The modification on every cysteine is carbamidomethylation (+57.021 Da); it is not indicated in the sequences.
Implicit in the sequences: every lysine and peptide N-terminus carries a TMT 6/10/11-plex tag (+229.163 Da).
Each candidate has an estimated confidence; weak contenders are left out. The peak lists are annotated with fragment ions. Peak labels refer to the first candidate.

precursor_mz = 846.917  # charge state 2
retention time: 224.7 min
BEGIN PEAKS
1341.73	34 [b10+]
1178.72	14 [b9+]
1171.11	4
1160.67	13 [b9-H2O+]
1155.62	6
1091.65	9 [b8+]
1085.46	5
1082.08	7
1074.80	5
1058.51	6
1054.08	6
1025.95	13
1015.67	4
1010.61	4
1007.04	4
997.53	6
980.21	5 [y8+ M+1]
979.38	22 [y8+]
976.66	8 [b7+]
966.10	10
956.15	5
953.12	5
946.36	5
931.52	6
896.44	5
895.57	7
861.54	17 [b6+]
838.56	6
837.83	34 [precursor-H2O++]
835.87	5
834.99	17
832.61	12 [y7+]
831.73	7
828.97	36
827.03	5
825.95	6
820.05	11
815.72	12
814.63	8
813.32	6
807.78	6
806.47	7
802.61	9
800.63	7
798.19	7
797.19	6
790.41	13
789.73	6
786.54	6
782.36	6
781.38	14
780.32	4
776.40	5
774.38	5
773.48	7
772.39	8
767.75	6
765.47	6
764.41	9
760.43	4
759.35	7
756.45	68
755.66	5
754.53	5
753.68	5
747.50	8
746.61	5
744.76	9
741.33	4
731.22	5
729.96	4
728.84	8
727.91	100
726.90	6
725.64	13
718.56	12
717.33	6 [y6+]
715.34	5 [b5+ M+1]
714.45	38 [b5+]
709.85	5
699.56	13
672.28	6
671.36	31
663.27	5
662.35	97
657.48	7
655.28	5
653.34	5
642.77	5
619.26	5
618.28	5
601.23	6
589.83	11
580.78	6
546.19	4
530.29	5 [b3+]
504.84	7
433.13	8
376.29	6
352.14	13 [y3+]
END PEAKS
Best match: TAQAIFDDSYLGY
Assignment confidence: 0.99
Elemental formula: C75[13C]4H114N15[15N]O25
Peptide ends: one end was not made by the enzyme

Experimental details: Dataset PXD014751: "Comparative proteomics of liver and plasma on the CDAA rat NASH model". Organism(s): Rattus norvegicus. The sample: strain: Han Wistar (RjHan:WI); time: 12 weeks on diet; diet: CDAA and CSAA animals mixed in one TMT plex. Digested with trypsin. Acquired on Orbitrap Fusion Lumos with CID. Low-resolution MS/MS; allow 0.5 m/z on fragment masses.